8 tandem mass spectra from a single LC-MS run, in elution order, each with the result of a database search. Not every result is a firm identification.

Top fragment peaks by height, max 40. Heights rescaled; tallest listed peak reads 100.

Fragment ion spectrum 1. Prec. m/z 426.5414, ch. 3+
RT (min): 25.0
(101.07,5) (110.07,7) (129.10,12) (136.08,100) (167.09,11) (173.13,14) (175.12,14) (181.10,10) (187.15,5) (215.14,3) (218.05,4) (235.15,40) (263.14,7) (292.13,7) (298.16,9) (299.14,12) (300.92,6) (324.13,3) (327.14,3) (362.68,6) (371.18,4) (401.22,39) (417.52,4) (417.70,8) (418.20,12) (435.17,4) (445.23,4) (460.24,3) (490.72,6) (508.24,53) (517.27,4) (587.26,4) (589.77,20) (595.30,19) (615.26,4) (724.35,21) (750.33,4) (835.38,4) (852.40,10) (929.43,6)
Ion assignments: 175.12: y(1) +R, 401.22: y(3) +PE, 595.30: y(4) +H[Carbamidomethyl], 298.16: y(4)^2, 724.35: y(5) +E, 362.68: y(5)^2, 852.40: y(6) +Q, 508.24: y(7)^2 +Y, 589.77: y(8)^2 +Y, 263.14: b(2) +VY, 835.38: y(6)-NH3, 417.70: y(6)-H2O^2, 418.20: y(6)-NH3^2, 235.15: a(2), 292.13: YQ internal, 299.14: YY-CO internal, 324.13: EH[Carbamidomethyl] internal, 327.14: YY internal, 615.26: YQEH[Carbamidomethyl] internal, 101.07: Q immonium, 110.07: H immonium, 136.08: Y immonium
Call: VYYQEH[Carbamidomethyl]PER
Probability correct: 0.75

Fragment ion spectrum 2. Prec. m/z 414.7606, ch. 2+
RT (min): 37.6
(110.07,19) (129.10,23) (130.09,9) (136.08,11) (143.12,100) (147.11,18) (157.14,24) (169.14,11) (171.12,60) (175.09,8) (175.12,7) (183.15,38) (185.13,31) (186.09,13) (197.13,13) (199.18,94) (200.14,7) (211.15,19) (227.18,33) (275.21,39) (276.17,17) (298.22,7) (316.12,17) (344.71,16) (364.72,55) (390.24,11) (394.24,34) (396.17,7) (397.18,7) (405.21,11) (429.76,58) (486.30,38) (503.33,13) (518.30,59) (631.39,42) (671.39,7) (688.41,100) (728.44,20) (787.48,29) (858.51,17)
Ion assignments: 175.12: y(1) +R, 276.17: y(2) +T, 405.21: y(3) +E, 518.30: y(4) +I, 631.39: y(5) +I, 728.44: y(6) +P, 364.72: y(6)^2, 197.13: b(2) +VP, 169.14: a(2)
Call: VPIIETR with an M+1 precursor
Probability correct: 0.99
Bond coverage: 6 of 6
Order not shown by the fragments: none

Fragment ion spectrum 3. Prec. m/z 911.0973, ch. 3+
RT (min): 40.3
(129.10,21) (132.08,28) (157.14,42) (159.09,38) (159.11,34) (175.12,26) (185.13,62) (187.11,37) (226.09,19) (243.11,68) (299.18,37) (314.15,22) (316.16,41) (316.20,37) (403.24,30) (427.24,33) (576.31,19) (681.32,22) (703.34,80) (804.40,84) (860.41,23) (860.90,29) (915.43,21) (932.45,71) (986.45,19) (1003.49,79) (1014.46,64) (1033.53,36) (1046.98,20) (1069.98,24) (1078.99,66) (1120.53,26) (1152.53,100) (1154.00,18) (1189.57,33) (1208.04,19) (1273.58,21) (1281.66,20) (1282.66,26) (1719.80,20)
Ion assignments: 175.12: y(1) +R, 403.24: y(3) +VE, 804.40: y(7), 932.45: y(8) +Q, 1003.49: y(9) +A, 1189.57: y(10) +W, 1719.80: y(16), 860.41: y(16)^2, 1078.99: y(21)^2, 1152.53: y(22)^2 +F, 1273.58: y(24)^2 +NQ, 185.13: b(2) +IA, 299.18: b(3) +N, 427.24: b(4) +Q, 703.34: b(6) +FE, 1014.46: b(20)^2, 915.43: y(8)-NH3, 1046.98: y(21)-CH4SO^2, 1069.98: y(21)-H2O^2, 1208.04: y(23)-NH3^2, 157.14: a(2), 243.11: NQ internal, 314.15: ANQ internal, 159.09: W immonium, 860.90: y(16)^2 isotope
Call: IANQFEGGGHPM[Oxidation]ASGAWAQTGQDVER with an M+1 precursor
Probability correct: 0.95
Bond coverage: 13 of 25
Order not shown by the fragments: I1-A2, G7-H10, P11-A16, G21-D23, V24-E25

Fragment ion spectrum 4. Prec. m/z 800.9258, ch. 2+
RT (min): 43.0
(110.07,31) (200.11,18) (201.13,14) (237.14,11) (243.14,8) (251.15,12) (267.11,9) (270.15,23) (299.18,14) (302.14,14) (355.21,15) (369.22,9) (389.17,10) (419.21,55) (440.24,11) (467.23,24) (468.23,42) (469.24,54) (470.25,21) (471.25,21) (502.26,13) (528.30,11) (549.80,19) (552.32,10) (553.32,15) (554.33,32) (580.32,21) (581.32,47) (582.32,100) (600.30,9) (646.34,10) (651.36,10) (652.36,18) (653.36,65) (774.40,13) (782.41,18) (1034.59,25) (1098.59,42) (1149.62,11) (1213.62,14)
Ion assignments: 419.21: y(3) +PM[Oxidation]R, 646.34: y(5) +NI, 774.40: y(6) +Q, 1098.59: y(9) +PNL, 549.80: y(9)^2, 1213.62: y(10) +D, 201.13: b(2) +LS, 502.26: b(5) +SVD, 355.21: y(3)-CH4SO, 1034.59: y(9)-CH4SO, 1149.62: y(10)-CH4SO, 270.15: b(3)-H2O, 369.22: b(4)-H2O, 302.14: SVD internal, 389.17: SSVD internal
Call: LSSVDPNLQNIPM[Oxidation]R with an M+1 precursor
Probability correct: 0.90
Bond coverage: 6 of 13
Order not shown by the fragments: L1-S2, S3-V4, P6-L8, N10-I11, P12-R14

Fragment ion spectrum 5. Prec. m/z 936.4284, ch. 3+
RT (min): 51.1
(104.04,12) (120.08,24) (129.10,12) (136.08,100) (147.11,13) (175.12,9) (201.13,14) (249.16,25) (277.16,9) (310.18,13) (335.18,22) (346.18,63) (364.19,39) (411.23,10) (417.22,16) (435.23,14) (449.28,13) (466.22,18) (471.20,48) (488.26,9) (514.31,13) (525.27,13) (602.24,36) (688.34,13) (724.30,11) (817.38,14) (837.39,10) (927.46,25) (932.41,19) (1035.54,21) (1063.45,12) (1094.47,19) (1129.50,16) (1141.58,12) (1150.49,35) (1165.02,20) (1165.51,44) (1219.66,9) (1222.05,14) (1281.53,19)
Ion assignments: 147.11: y(1) +K, 310.18: y(2) +Y, 411.23: y(3) +T, 525.27: y(4) +N, 688.34: y(5) +Y, 817.38: y(6) +E, 932.41: y(7) +D, 1063.45: y(8) +M, 1150.49: y(9) +S, 1281.53: y(10) +M, 1094.47: y(18)^2, 1165.51: y(20)^2 +AA, 1222.05: y(21)^2 +I, 201.13: b(2) +LS, 364.19: b(3) +Y, 129.10: y(1)-H2O, 346.18: b(3)-H2O, 249.16: YI-CO internal, 277.16: YI internal, 435.23: SYIA internal, 120.08: F immonium, 136.08: Y immonium
Call: LSYIAAADTNKDN[Deamidated]FMSMDEYNTYK with an M+1 precursor
Probability correct: 0.45
Not ruled out: LSYIAAADTN[Deamidated]KDNFMSMDEYNTYK with an M+1 precursor 0.40
Protein: LysM peptidoglycan-binding domain-containing protein (C122C_0532, A0A9Q3SY70)
Organism: Leuconostoc gasicomitatum

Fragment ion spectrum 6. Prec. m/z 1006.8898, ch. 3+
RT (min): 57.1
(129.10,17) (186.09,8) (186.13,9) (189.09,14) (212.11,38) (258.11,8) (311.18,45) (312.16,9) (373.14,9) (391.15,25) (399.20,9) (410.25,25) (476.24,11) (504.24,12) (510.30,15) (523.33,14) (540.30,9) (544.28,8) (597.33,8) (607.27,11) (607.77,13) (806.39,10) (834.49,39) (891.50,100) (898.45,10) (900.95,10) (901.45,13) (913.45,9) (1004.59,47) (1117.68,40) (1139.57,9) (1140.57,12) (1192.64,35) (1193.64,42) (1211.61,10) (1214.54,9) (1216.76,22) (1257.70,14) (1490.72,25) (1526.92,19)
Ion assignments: 510.30: y(4), 834.49: y(7) +PQV, 891.50: y(8) +G, 1004.59: y(9) +L, 1117.68: y(10) +L, 1216.76: y(11) +V, 1526.92: y(14) +PNV, 189.09: b(2) +ST, 391.15: b(4) +SD, 504.24: b(5) +I, 1490.72: b(14), 900.95: b(17)^2 +PNV, 129.10: y(1)-H2O, 258.11: b(3)-H2O, 373.14: b(4)-H2O, 476.24: a(5), 212.11: PN internal, 311.18: VPN internal, 410.25: VPNV internal, 523.33: PNVVL internal, 901.45: b(17)^2 isotope
Call: STSDIDSQLNSDKVPNVVLLGPQVSYLK with an M+2 precursor
Probability correct: 0.85
Bond coverage: 10 of 27
Protein: PTS sugar transporter subunit IIB (C122C_1300, A0A9Q3XSZ0)
Organism: Leuconostoc gasicomitatum
Order not shown by the fragments: S1-T2, S3-D4, D6-V14, P15-V17, P22-V24, S25-K28

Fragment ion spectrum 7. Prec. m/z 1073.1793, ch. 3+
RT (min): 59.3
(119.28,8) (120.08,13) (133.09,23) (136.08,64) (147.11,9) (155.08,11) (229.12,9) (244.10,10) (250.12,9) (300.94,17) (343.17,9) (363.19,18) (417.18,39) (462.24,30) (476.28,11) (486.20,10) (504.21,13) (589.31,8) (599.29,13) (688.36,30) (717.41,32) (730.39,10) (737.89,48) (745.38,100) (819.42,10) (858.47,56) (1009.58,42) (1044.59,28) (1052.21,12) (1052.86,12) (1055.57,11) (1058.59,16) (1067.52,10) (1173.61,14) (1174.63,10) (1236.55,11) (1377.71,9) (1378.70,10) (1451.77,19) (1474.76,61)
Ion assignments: 147.11: y(1) +K, 363.19: y(3) +SE, 476.28: y(4) +L, 688.36: y(6) +PD, 745.38: y(7) +G, 858.47: y(8) +L, 1058.59: y(10) +SI, 1173.61: y(11) +D, 1377.71: y(13) +GF, 1474.76: y(14) +P, 737.89: y(14)^2, 819.42: y(15)^2 +Y, 1236.55: b(12), 155.08: PG internal, 229.12: EV internal, 244.10: EN internal, 343.17: VEN internal, 417.18: PGFD internal, 504.21: ENYP internal, 120.08: F immonium, 136.08: Y immonium
Call: GIYGGQMNNTAEVENYPGFDSILGPDLSEK with an M+2 precursor
Probability correct: 0.55
Not ruled out: GIYGGQMNNTAEVEN[Deamidated]YPGFDSILGPDLSEK with an M+1 precursor 0.25
A deamidated peptide is hard to tell from a heavier isotope of the unmodified one.

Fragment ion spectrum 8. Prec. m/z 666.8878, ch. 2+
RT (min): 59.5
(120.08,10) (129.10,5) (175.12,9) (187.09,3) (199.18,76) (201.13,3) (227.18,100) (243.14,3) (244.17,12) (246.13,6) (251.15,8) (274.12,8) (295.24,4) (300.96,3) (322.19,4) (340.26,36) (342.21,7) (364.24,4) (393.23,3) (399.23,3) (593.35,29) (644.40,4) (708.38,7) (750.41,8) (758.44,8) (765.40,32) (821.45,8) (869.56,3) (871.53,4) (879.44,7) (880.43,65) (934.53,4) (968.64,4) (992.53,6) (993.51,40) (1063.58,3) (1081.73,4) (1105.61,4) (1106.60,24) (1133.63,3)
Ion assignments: 175.12: y(1) +R, 322.19: y(2) +F, 393.23: y(3) +A, 593.35: y(5) +SL, 708.38: y(6) +N[Deamidated], 765.40: y(7) +G, 880.43: y(8) +D, 993.51: y(9) +I, 1106.60: y(10) +L, 227.18: b(2) +LL, 340.26: b(3) +L, 199.18: a(2), 201.13: SL internal, 342.21: LID internal, 399.23: LIDG internal, 120.08: F immonium
Call: LLLIDGN[Deamidated]SLAFR
Probability correct: 0.99
Bond coverage: 9 of 11
Order not shown by the fragments: S8-L9

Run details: Conditions of this sample: material: bacterial cells; medium: meat simulation medium; time: exponential growth phase. The proteins had been digested by trypsin. Acquisition: HCD on Q Exactive HF-X.